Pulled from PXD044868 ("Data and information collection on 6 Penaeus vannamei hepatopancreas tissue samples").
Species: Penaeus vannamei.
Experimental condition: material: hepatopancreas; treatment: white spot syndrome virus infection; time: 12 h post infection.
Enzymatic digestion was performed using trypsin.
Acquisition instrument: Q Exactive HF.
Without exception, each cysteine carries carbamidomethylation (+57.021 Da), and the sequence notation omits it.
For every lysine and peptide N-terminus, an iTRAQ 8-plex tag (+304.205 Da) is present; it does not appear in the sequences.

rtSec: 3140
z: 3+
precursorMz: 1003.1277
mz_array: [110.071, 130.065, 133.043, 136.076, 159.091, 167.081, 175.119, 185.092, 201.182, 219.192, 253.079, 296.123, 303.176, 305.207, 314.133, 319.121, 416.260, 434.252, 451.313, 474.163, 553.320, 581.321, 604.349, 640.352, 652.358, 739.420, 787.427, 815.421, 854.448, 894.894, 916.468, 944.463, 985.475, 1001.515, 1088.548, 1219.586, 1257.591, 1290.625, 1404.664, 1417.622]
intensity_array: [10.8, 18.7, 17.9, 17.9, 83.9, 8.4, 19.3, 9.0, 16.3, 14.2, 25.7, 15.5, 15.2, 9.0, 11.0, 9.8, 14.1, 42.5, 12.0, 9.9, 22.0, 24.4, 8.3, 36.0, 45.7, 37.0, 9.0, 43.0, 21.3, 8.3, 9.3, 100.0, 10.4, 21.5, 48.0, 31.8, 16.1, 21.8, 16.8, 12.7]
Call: EFAYEPSECWNAMSFDVSHLQR
Est. probability: 0.99
Modified residues: only the fixed ones | Chemical formula: C126[13C]7H191N34[15N]O41S2 | Calculated monoisotopic mass: 3006.3583 Da | Matched intensity: 86% | Bonds covered: 19 of 21 | Neutral mass: 3006.361 Da | Residues whose order the peaks leave open: P6-E8
Marked peaks:
ion	m/z
immonium H	110.071
immonium C(cam)	133.043
immonium Y	136.076
immonium W	159.091
int. PS-18	167.081
y1	175.119
int. PS	185.092
int. EPS-18	296.123
y2	303.176
int. EPS	314.133
y3	416.260
b1	434.252
int. PSEC	474.163
y4	553.320
b2	581.321
y5	640.352
b3	652.358
y6	739.420
a4	787.427
b4	815.421
y7	854.448
a5	916.468
b5	944.463
y8	1001.515
y9	1088.548
y10	1219.586
b8	1257.591
y11	1290.625
y12	1404.664
b9	1417.622